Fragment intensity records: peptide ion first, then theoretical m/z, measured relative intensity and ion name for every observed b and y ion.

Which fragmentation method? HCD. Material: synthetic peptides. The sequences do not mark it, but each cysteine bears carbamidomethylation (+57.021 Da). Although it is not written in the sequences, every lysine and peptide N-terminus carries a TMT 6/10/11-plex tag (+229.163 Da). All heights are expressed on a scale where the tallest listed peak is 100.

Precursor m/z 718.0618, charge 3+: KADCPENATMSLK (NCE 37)
x:294.218 | rel:4 | id:b1 2+
x:329.736 | rel:3 | id:b2 2+
x:376.276 | rel:38 | id:y1
x:387.250 | rel:100 | id:b3 2+
x:467.265 | rel:25 | id:b4 2+
x:489.360 | rel:18 | id:y2
x:515.791 | rel:9 | id:b5 2+
x:576.392 | rel:46 | id:y3
x:580.313 | rel:41 | id:b6 2+
x:587.428 | rel:7 | id:b1
x:637.334 | rel:57 | id:b7 2+
x:658.465 | rel:3 | id:b2
x:672.853 | rel:26 | id:b8 2+
x:707.432 | rel:31 | id:y4
x:723.377 | rel:11 | id:b9 2+
x:773.492 | rel:22 | id:b3
x:788.897 | rel:3 | id:b10 2+
x:808.480 | rel:29 | id:y5
x:832.413 | rel:3 | id:b11 2+
x:879.517 | rel:13 | id:y6
x:933.523 | rel:7 | id:b4
x:993.560 | rel:11 | id:y7
x:1122.603 | rel:2 | id:y8
x:1159.618 | rel:3 | id:b6
x:1219.655 | rel:6 | id:y9
x:1273.661 | rel:4 | id:b7
x:1344.698 | rel:2 | id:b8
x:1379.686 | rel:5 | id:y10

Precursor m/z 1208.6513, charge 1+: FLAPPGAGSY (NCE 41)
x:182.081 | rel:4 | id:y1
x:269.113 | rel:4 | id:y2
x:326.135 | rel:2 | id:y3
x:377.239 | rel:100 | id:b1
x:397.172 | rel:1 | id:y4
x:454.193 | rel:1 | id:y5
x:490.323 | rel:63 | id:b2
x:551.246 | rel:21 | id:y6
x:561.360 | rel:17 | id:b3
x:648.299 | rel:13 | id:y7

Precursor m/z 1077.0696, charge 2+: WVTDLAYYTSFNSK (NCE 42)
x:376.276 | rel:28 | id:y1
x:416.250 | rel:93 | id:b1
x:463.308 | rel:25 | id:y2
x:515.318 | rel:34 | id:b2
x:577.351 | rel:18 | id:y3
x:616.366 | rel:12 | id:b3
x:655.335 | rel:1 | id:y9 2+
x:724.419 | rel:11 | id:y4
x:731.393 | rel:100 | id:b4
x:811.451 | rel:12 | id:y5
x:844.477 | rel:26 | id:b5
x:912.499 | rel:8 | id:y6
x:915.514 | rel:28 | id:b6
x:1075.562 | rel:6 | id:y7
x:1078.577 | rel:7 | id:b7
x:1238.625 | rel:2 | id:y8
x:1241.640 | rel:1 | id:b8
x:1309.663 | rel:1 | id:y9

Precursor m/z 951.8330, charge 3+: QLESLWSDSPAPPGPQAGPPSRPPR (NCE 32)
x:175.119 | rel:8 | id:y1
x:358.229 | rel:8 | id:b1
x:369.224 | rel:12 | id:y3
x:471.313 | rel:4 | id:b2
x:600.355 | rel:12 | id:b3
x:657.357 | rel:8 | id:y13 2+
x:687.387 | rel:8 | id:b4
x:705.884 | rel:36 | id:y14 2+
x:789.929 | rel:8 | id:y16 2+
x:800.472 | rel:16 | id:b5
x:833.445 | rel:100 | id:y17 2+
x:934.474 | rel:8 | id:y19 2+
x:986.551 | rel:8 | id:b6
x:1027.514 | rel:4 | id:y20 2+
x:1127.572 | rel:8 | id:y22 2+
x:1188.610 | rel:32 | id:b8
x:1243.137 | rel:4 | id:b22 2+
x:1248.635 | rel:12 | id:y24 2+
x:1275.642 | rel:8 | id:b9
x:1313.707 | rel:8 | id:y13
x:1443.732 | rel:12 | id:b11

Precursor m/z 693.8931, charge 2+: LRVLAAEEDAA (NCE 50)
x:161.092 | rel:73 | id:y2
x:343.254 | rel:100 | id:b1
x:391.776 | rel:88 | id:b5 2+
x:427.295 | rel:61 | id:b6 2+
x:491.816 | rel:67 | id:b7 2+
x:499.355 | rel:70 | id:b2
x:556.337 | rel:15 | id:b8 2+
x:598.424 | rel:24 | id:b3
x:613.851 | rel:12 | id:b9 2+
x:711.508 | rel:33 | id:b4
x:782.545 | rel:48 | id:b5
x:853.582 | rel:24 | id:b6
x:982.625 | rel:21 | id:b7
x:1111.667 | rel:3 | id:b8
x:1226.694 | rel:6 | id:b9

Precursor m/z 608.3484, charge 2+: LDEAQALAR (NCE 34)
x:175.119 | rel:100 | id:y1
x:246.156 | rel:7 | id:y2
x:343.254 | rel:26 | id:b1
x:359.240 | rel:4 | id:y3
x:430.277 | rel:6 | id:y4
x:458.281 | rel:51 | id:b2
x:558.336 | rel:6 | id:y5
x:587.324 | rel:36 | id:b3
x:629.373 | rel:28 | id:y6
x:658.361 | rel:25 | id:b4
x:758.416 | rel:48 | id:y7
x:786.419 | rel:38 | id:b5
x:857.457 | rel:66 | id:b6
x:873.442 | rel:39 | id:y8
x:970.541 | rel:31 | id:b7
x:1041.578 | rel:26 | id:b8

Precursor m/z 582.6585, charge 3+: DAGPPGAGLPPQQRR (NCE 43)
x:175.119 | rel:34 | id:y1
x:331.220 | rel:3 | id:y2
x:342.699 | rel:15 | id:y5 2+
x:345.197 | rel:23 | id:b1
x:391.225 | rel:31 | id:y6 2+
x:416.234 | rel:18 | id:b2
x:447.767 | rel:2 | id:y7 2+
x:459.279 | rel:1 | id:y3
x:473.256 | rel:100 | id:b3
x:511.796 | rel:1 | id:y9 2+
x:570.308 | rel:21 | id:b4
x:587.337 | rel:1 | id:y4
x:588.833 | rel:4 | id:y11 2+
x:637.360 | rel:5 | id:y12 2+
x:665.871 | rel:4 | id:y13 2+
x:667.361 | rel:23 | id:b5
x:684.390 | rel:10 | id:y5
x:701.389 | rel:13 | id:y14 2+
x:724.383 | rel:28 | id:b6
x:781.443 | rel:15 | id:y6
x:786.428 | rel:2 | id:b14 2+
x:795.420 | rel:23 | id:b7
x:852.441 | rel:35 | id:b8
x:951.548 | rel:1 | id:y8
x:965.525 | rel:4 | id:b9
x:1062.578 | rel:2 | id:b10
x:1159.631 | rel:4 | id:b11
x:1176.660 | rel:1 | id:y11

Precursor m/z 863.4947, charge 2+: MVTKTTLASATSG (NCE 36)
x:163.071 | rel:9 | id:y2
x:264.119 | rel:6 | id:y3
x:361.211 | rel:31 | id:b1
x:460.279 | rel:20 | id:b2
x:560.844 | rel:62 | id:b6 2+
x:617.386 | rel:78 | id:b7 2+
x:652.904 | rel:97 | id:b8 2+
x:696.420 | rel:100 | id:b9 2+
x:731.939 | rel:40 | id:b10 2+
x:782.463 | rel:25 | id:b11 2+
x:825.979 | rel:8 | id:b12 2+
x:918.585 | rel:5 | id:b4
x:1019.632 | rel:3 | id:b5
x:1120.680 | rel:5 | id:b6
x:1165.663 | rel:3 | id:y10
x:1233.764 | rel:9 | id:b7
x:1266.710 | rel:3 | id:y11
x:1304.801 | rel:7 | id:b8
x:1391.833 | rel:3 | id:b9

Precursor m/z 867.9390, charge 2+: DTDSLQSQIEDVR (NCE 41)
x:175.119 | rel:26 | id:y1
x:274.187 | rel:100 | id:y2
x:345.197 | rel:16 | id:b1
x:389.214 | rel:6 | id:y3
x:446.245 | rel:4 | id:b2
x:518.257 | rel:2 | id:y4
x:561.272 | rel:31 | id:b3
x:631.341 | rel:2 | id:y5
x:648.304 | rel:22 | id:b4
x:759.400 | rel:2 | id:y6
x:761.388 | rel:15 | id:b5
x:846.432 | rel:4 | id:y7
x:889.446 | rel:12 | id:b6
x:974.490 | rel:3 | id:y8
x:976.478 | rel:5 | id:b7
x:1087.574 | rel:3 | id:y9
x:1104.537 | rel:5 | id:b8
x:1174.606 | rel:12 | id:y10
x:1217.621 | rel:1 | id:b9
x:1289.633 | rel:2 | id:y11
x:1346.664 | rel:2 | id:b10
x:1390.681 | rel:5 | id:y12
x:1461.691 | rel:4 | id:b11